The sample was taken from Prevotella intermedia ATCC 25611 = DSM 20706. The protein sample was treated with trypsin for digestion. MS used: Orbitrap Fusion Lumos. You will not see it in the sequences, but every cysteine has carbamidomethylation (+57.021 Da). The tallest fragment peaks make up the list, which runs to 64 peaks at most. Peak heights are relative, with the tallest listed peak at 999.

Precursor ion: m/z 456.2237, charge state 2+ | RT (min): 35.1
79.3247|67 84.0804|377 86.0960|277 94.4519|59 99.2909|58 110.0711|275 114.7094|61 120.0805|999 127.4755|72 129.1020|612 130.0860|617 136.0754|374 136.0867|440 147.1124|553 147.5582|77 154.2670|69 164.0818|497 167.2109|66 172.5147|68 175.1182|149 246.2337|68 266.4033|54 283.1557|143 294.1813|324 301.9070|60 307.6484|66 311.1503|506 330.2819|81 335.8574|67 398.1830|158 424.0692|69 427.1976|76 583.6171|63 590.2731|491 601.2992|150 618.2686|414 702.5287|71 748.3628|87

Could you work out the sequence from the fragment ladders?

With m/z 456.2237 and charge 2+, the precursor has a neutral mass of 910.433 Da.

y series, C-terminal residue first, counted from water plus a proton (19.018):
y1 147.1124: +128.0946 = K
y2 294.1813: +147.0689 = F
y? 601.2992: +307.1179 = a gap that could be C(+57.02) + F
y? 748.3628: +147.0636 = F
Taking the last y ion from MH+ leaves 163.08 = maybe Y

Starting from a proton (1.007), the b series reads from the N-terminus:
b1 164.0818: +163.0745 = maybe Y
b2 311.1503: +147.0685 = F
b3 398.1830: +87.0327 = S
b5 618.2686: +220.0856 = a gap that could be G + Y
Gap between the last b ion and the whole peptide (MH+, less water): 275.16 = a gap that could be F + K

Reading, N- to C-terminus: [163.0745 Da]FS[220.0856 Da]FK (unresolved stretches are given as masses).

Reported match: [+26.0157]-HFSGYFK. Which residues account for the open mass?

- [+26.0157]-H: calculated 163.075, observed 163.0745
- GY: calculated 220.085, observed 220.0856
Its calculated mass is 910.434 Da, and the precursor gives 910.433.

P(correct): 0.85
Assignments: 147.1124 is y1, 294.1813 is y2, 601.2992 is y5, 748.3628 is y6, 164.0818 is b1, 311.1503 is b2, 398.1830 is b3, 618.2686 is b5, 129.1020 is y1-H2O, 130.0860 is y1-NH3, 136.0867 is a1, 283.1557 is a2, 590.2731 is a5, 84.0804 is K-NH3 immonium, 110.0711 is H immonium, 120.0805 is F immonium, 136.0754 is Y immonium